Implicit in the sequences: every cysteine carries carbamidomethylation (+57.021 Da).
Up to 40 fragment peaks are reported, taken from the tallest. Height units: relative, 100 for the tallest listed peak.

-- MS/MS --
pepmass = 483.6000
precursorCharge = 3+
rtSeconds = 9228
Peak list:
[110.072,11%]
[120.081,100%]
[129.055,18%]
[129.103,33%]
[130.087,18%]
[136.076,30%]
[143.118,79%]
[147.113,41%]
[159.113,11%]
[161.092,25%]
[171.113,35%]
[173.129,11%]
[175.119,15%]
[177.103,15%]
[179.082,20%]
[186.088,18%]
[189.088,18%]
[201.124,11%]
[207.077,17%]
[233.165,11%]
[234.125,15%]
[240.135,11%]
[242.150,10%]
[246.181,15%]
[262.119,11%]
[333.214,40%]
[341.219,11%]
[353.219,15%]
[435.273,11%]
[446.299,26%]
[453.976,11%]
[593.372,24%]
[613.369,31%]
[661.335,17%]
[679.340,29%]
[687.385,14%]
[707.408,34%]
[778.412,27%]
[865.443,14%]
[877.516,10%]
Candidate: AVANESGLNFISVK
Probability: 90%
Also possible: none
PTMs: none
Monoisotopic mass: 1447.7671 Da
Explained intensity: 58%
Order taken from the database: A1-V2, N4-S6, G7-L8
Peaks accounted for:
147.113,y1
246.181,y2
333.214,y3
446.299,y4
593.372,y5
707.408,y6
877.516,y8
171.113,b2
242.150,b3
129.103,y1-H2O
130.087,y1-NH3
143.118,a2
173.129,int(IS-CO)
186.088,int(AN)
201.124,int(IS)
234.125,int(NF-CO)
262.119,int(NF)
120.081,Imm-F

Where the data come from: The material is from Homo sapiens. The sample: strain: HEK293T; material: cells; method: Q Exactive, data-dependent MS/MS. Protease for the digest: trypsin. Peptide fragmentation: HCD.